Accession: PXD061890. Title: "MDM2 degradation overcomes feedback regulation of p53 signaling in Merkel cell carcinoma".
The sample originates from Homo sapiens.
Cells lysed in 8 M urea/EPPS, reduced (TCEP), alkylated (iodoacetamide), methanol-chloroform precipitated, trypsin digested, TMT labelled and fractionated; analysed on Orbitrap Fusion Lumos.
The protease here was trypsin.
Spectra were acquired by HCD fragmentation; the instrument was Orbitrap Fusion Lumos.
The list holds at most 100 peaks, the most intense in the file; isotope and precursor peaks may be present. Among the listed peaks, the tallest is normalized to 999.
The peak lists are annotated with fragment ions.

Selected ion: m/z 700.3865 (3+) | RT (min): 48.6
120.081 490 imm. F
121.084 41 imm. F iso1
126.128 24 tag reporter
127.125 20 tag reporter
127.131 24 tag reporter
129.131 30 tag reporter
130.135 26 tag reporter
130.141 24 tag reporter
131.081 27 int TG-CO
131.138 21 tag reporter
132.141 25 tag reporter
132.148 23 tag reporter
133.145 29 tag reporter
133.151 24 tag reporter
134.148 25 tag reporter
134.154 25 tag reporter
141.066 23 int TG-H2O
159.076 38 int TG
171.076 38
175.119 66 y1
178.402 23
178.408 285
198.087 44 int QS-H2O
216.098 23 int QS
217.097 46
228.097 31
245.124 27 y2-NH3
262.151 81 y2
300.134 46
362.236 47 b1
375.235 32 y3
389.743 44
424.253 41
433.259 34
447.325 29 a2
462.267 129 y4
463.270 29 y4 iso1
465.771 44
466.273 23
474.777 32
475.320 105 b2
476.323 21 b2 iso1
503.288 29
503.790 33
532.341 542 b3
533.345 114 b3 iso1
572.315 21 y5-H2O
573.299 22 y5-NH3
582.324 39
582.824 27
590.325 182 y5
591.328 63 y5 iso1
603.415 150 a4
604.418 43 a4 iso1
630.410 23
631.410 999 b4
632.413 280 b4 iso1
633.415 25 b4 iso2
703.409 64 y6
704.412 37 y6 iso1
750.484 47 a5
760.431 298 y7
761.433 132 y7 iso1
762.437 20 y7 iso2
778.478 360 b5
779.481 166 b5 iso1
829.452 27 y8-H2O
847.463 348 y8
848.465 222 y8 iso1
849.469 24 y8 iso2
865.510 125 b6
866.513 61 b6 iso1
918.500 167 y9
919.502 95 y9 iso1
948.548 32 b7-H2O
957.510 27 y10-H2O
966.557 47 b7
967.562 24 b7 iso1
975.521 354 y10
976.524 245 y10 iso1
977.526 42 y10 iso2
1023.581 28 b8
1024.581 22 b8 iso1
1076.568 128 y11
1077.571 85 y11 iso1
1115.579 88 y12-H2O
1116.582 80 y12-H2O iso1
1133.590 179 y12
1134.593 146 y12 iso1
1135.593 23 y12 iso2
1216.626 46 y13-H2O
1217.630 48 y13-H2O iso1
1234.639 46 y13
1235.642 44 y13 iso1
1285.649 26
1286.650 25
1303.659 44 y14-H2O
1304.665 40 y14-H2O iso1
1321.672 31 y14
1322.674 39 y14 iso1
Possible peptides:
* (+304.21)-GIGVFSTGTGASGIQSLSR | 99%
Calculated monoisotopic mass: 2098.1343 Da
Error: +1.6 ppm
Backbone bonds with an ion: 18 of 18
Protein: INO80 complex subunit D (INO80D, Q53TQ3)
Residues: 689-707
Observed mass: 2098.138 Da